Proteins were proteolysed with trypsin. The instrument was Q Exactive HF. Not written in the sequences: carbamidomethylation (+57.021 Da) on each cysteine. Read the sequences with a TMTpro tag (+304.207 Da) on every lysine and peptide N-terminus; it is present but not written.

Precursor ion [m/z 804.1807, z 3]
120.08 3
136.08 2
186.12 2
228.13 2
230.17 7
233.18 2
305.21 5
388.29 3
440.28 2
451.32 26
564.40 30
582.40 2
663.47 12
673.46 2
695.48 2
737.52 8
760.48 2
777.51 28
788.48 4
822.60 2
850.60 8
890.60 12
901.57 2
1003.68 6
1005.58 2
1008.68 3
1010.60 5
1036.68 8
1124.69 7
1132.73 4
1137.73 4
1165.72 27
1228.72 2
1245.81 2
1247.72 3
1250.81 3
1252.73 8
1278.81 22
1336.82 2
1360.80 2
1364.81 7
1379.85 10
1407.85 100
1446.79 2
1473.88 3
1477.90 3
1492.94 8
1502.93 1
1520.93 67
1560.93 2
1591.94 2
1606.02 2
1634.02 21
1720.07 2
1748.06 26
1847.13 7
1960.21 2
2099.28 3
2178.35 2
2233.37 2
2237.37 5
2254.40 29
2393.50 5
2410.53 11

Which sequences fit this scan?
KIWELELINVLK
Conf.: 99%

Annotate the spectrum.
  451.32 y1 +K
  564.40 y2 +L
  663.47 y3 +V
  777.51 y4 +N
  890.60 y5 +I
  1003.68 y6 +L
  1132.73 y7 +E
  1245.81 y8 +L
  1560.93 y10 +WE
  737.52 b1 +K
  850.60 b2 +I
  1036.68 b3 +W
  1165.72 b4 +E
  1278.81 b5 +L
  1407.85 b6 +E
  1520.93 b7 +L
  1634.02 b8 +I
  1748.06 b9 +N
  1847.13 b10 +V
  1960.21 b11 +L
  760.48 y4-NH3
  1502.93 b7-H2O
  822.60 a2
  1008.68 a3
  1137.73 a4
  1250.81 a5
  1379.85 a6
  1492.94 a7
  1606.02 a8
  1720.07 a9
  2410.53 precursor
  228.13 internal-IN
  440.28 internal-LINV
  305.21 cleaved tag

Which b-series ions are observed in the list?
b1, b2, b3, b4, b5, b6, b7, b8, b9, b10 and b11.